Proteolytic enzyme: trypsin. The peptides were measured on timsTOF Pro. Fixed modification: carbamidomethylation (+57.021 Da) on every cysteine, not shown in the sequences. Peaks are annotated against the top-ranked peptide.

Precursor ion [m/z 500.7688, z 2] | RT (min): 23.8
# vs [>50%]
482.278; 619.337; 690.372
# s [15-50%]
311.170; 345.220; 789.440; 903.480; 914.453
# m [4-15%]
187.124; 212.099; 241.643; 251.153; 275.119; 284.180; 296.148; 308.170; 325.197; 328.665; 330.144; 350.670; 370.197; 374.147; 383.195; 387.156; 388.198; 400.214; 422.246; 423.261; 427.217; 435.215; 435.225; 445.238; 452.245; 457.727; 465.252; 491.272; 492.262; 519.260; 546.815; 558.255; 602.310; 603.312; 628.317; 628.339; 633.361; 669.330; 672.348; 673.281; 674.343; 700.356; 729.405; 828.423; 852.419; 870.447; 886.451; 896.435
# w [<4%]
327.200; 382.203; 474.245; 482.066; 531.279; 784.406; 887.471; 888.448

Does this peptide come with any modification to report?
No reportable modification.

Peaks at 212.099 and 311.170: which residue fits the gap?
Here the gap is 99.071, a match for valine (V) with its residue mass of 99.068.

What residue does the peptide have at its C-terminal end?
R, that is, arginine.

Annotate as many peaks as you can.
y6 = 690.372, y5 = 619.337, y4 = 482.278, y8 = 903.480, y7 = 789.440, y3 = 345.220, b3 = 311.170, y8-NH3 = 886.451, b5 = 519.260, y4-NH3 = 465.252, y8^2+ = 452.245, b2 = 212.099, precursor-NH3^2+ = 492.262, b6^2+ = 328.665, internal VAH = 308.170, y5-NH3 = 602.310, y4^2+ = 241.643, b4 = 382.203

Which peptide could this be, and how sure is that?
* PNVAHHLGR | very strong, 99%

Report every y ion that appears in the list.
y3, y4, y5, y6, y7 and y8.

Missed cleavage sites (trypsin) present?
Missed cleavages: none.

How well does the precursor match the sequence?
Referenced to the computed m/z of 500.7754, the error is -13.2 ppm.